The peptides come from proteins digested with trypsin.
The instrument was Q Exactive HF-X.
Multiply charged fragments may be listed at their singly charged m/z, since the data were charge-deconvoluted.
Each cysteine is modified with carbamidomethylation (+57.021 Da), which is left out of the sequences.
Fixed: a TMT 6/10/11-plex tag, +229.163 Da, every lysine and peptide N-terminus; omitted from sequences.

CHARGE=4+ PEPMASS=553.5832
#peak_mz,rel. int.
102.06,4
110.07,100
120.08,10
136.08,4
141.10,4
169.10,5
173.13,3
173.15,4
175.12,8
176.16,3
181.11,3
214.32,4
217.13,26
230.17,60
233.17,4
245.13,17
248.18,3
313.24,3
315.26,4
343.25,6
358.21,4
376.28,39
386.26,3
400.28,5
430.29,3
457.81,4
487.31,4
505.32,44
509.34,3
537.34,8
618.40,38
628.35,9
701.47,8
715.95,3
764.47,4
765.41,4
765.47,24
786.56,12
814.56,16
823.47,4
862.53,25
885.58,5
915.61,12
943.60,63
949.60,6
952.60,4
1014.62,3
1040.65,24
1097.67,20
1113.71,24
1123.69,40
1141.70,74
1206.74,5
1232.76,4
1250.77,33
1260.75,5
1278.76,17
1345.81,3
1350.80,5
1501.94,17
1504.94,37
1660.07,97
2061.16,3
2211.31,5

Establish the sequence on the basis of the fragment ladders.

Since the precursor at m/z 553.5832 has charge 4+, its neutral mass is 2210.304 Da.

Take water plus a proton (19.018) as the start and read the y series from the C-terminus:
y1 376.28: +357.26 = K(+229.16)
y2 505.32: +129.04 = E
y3 618.40: +113.08 = L/I
y4 765.47: +147.07 = F
y5 862.53: +97.06 = P
End of the y ladder to MH+: 1348.78 = a stretch of undetermined residues

b ladder, read from the N-terminal end, beginning with a proton (1.007):
b2 701.47: +700.46 = a gap that fits K(+229.16) + N, after taking off the terminal +229.16 (order open)
b3 814.56: +113.09 = L/I
b4 943.60: +129.04 = E
b5 1040.65: +97.05 = P
b6 1141.70: +101.05 = T
b7 1278.76: +137.06 = H

The complement of y 862.53 lies 71.03 from b 1278.76: A

Sequence with mass gaps: <gap 700.46>LEPTHAPFLEK. Read L as L or I.

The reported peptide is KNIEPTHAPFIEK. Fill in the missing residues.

700.46: [TMT6plex]-K[TMT6plex]N, 700.464 by calculation
Calculated mass 2210.303 Da; observed 2210.304 Da.

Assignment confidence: firm
Peak labels:
imm E 102.06
imm H 110.07
imm F 120.08
AP-28 internal 141.10
AP internal 169.10
PF-28 internal 217.13
intact tag 230.17
PF internal 245.13
PFI internal 358.21
y1 376.28
y2-18 487.31
y2 505.32
y3 618.40
b2 701.47
y4 765.47
a3 786.56
b3 814.56
y5 862.53
a4 915.61
b4 943.60
b5 1040.65
a6 1113.71
b6-18 1123.69
b6 1141.70
a7 1250.77
b7-18 1260.75
b7 1278.76
prec 2211.31